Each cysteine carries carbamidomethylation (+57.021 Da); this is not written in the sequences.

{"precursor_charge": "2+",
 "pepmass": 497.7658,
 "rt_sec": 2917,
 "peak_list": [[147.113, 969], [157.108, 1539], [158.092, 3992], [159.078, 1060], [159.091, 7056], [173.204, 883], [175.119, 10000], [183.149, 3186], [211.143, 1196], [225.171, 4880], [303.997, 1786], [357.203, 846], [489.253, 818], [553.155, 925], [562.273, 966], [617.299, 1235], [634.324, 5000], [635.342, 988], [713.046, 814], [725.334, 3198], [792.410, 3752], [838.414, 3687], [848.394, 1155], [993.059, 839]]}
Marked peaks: 175.119 y1 +R; 562.273 y4 +SNW; 725.334 y5 +Y; 838.414 y6 +L; 634.324 b5; 157.108 y1-H2O; 158.092 y1-NH3; 617.299 b5-NH3; 489.253 precursor-NH3^2+; 159.091 immonium W
Candidates:
- RLYSNWR, probability 0.99
Modifications: none
Formula: C45H67N15O11
Error: +2.6 ppm
Intensity explained: 62%
Bond coverage: 5 of 6
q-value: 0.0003
Species: Homo sapiens
Neutral mass: 993.517 Da
Residues whose order the peaks leave open: S4-N5

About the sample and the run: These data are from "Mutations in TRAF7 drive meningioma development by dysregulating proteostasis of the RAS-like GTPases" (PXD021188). Sample: Homo sapiens. Sample details: material: primary meningeal cells; extract: tryptic digest, total proteome. Enzymatic digestion was performed using trypsin. Run on Q Exactive HF.